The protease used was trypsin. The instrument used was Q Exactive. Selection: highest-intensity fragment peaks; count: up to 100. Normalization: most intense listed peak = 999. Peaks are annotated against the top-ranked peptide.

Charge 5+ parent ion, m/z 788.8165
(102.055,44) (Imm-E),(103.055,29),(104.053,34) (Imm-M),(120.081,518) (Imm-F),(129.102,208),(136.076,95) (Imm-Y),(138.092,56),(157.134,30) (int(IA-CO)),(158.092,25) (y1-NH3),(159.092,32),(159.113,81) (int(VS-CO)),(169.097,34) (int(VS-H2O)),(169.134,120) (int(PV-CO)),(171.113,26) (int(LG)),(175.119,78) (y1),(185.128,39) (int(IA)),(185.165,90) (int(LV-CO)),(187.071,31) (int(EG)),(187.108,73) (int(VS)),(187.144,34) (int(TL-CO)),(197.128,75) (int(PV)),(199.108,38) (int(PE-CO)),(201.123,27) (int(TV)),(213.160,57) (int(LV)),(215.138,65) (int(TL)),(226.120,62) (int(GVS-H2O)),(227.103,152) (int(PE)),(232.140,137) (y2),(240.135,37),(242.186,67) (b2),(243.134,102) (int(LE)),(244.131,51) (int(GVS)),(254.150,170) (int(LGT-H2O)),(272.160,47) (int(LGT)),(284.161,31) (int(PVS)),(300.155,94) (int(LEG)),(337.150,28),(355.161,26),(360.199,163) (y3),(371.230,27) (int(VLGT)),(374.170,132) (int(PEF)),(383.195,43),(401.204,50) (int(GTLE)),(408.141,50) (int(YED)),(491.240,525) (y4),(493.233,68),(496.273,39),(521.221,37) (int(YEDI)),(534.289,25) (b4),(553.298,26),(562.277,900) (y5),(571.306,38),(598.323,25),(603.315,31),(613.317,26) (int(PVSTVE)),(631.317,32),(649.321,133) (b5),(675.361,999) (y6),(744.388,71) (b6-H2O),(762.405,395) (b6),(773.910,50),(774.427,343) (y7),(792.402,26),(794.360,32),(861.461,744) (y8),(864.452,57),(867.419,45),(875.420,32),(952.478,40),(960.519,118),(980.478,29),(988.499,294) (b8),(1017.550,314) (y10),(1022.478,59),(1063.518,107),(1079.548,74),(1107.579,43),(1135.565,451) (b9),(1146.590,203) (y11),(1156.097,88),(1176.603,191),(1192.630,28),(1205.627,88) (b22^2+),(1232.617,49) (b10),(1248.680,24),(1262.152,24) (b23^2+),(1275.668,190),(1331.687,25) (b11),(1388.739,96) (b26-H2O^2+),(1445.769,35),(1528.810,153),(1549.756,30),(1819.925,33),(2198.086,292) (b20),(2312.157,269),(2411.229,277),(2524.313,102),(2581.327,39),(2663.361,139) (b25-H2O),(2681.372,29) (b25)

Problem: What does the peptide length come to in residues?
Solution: Number of residues: 37.

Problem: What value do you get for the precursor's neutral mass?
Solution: From (m/z − 1.00728) × 5 we get 3939.046 Da.

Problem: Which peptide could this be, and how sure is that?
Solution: {"LKYEDIPEFPVSTVEGHAGQLVLGTLEGVSVIAMQGR": "98%"}

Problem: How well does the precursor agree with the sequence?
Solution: The computed m/z is 788.8163; the error is therefore +0.2 ppm.

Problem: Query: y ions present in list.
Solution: y1, y2, y3, y4, y5, y6, y7, y8, y10 and y11.

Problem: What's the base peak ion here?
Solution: That peak, m/z 675.361, is y6: the last 6 residues (IAMQGR), charge 1+.